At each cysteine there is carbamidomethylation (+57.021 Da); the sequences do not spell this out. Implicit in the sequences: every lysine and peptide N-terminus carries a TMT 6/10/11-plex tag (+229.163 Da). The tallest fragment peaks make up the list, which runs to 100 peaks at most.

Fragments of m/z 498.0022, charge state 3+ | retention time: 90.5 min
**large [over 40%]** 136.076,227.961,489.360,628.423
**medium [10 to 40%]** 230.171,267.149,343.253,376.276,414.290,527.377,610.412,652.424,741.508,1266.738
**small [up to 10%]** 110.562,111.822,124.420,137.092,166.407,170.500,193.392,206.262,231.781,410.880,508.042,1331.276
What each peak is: immonium Y (136.08), tag ion (230.17), b1 (343.25), y1 (376.28), b2 (414.29), y2 (489.36), b3 (527.38), b4-18 (610.41), b4 (628.42), y3 (652.42), b5 (741.51)
Likeliest peptide: LAITLVYLK
ID confidence: secure, 99%
Modifications: only the fixed ones
Calculated mass: 1490.9842 Da
Explained intensity: 60%
Bonds covered: 8 of 8
Protein: Clathrin heavy chain (Chc, P29742)
Neutral mass: 1490.985 Da
Stretches of unproven order: none

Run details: The sample derives from Drosophila melanogaster. Enzyme: trypsin. Fragmentation: HCD; instrument: Orbitrap Fusion.